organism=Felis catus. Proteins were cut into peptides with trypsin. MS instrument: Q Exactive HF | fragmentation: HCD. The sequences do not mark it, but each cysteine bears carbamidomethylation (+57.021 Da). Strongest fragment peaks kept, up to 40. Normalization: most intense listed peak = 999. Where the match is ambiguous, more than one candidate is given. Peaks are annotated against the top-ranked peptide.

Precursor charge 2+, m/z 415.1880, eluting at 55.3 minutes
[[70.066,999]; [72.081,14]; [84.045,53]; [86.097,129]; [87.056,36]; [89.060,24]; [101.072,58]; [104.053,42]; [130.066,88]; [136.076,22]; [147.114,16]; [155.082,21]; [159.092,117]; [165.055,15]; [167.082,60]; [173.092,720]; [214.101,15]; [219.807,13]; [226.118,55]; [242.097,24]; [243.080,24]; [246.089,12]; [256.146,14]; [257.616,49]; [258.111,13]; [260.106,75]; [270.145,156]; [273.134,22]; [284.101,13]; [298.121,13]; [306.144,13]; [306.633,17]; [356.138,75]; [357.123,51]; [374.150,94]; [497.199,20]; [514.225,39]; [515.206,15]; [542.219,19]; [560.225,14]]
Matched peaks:
70.07,immonium P
84.05,immonium Q-NH3
87.06,immonium N
101.07,a1
104.05,immonium M
155.08,y2-H2O
159.09,immonium W
173.09,y2
242.10,b2-H2O
243.08,b2-NH3
246.09,internal MN
260.11,b2
270.15,y3
356.14,b3-H2O
357.12,b3-NH3
374.15,b3
542.22,b4-H2O
560.23,b4
Rank 1: QMNWPPG, probable
Formula: C37H52N10O10S; Precursor error: +3.1 ppm; Explained intensity: 79%; Backbone bonds with an ion: 4 of 6; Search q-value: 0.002; Neutral mass: 828.361 Da; Stretches of unproven order: Q1-M2, P6-G7